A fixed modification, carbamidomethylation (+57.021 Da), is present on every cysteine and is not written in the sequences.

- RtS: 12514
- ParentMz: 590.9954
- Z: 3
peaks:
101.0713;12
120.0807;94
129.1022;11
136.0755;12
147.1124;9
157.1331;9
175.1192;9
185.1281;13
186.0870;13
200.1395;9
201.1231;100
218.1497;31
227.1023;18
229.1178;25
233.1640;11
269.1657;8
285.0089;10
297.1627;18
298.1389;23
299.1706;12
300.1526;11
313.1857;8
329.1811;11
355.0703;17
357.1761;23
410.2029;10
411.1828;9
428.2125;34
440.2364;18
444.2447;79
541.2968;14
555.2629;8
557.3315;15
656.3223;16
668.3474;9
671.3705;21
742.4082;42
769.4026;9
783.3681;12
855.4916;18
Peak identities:
mz,ion
201.1231,a2
120.0807,immonium F
444.2447,y4
742.4082,y7
428.2125,b4
218.1497,y2
229.1178,b2
357.1761,b3
298.1389,int. PEA
671.3705,y6
855.4916,y8
227.1023,int. PE
656.3223,b6
557.3315,y5
541.2968,b5
185.1281,int. AL
186.0870,int. AN
299.1706,int. LAN
101.0713,immonium Q
129.1022,y1-H2O
329.1811,a3
300.1526,int. ALD
410.2029,b4-H2O
411.1828,b4-NH3
147.1124,y1
157.1331,int. AL-CO
200.1395,y2-H2O
769.4026,b7
313.1857,int. IQA
Ranking:
* DIQALDIFLANLPEAK: almost certain, 99%
Mods: none
Elemental formula: C81H131N19O25
Bonds covered: 13 of 15
Protein: E3 ubiquitin-protein ligase RNF213 (RNF213, Q63HN8)
Location: 2992-3007
Protein's organism: Homo sapiens

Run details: The sample was obtained from Homo sapiens. Experimental condition: material: breast tumour tissue (FFPE) spiked with super-SILAC mix. Dissociation method: HCD.